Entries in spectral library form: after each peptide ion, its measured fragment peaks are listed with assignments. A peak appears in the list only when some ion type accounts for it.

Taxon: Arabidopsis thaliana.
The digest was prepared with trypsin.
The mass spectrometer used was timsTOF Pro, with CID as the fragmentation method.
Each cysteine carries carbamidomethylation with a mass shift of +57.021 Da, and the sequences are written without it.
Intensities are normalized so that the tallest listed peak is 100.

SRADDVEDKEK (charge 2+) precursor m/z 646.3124
[
[1291.6283] 100 [p]
[1145.5184] 8 [b10]
[637.3130] 7 [p-H2O²⁺]
[545.2354] 5 [b5]
[888.3756] 5 [b8]
[773.3577] 4 [b7]
[644.3081] 2 [b6]
[519.2878] 2 [y4]
]
Confidence: 99%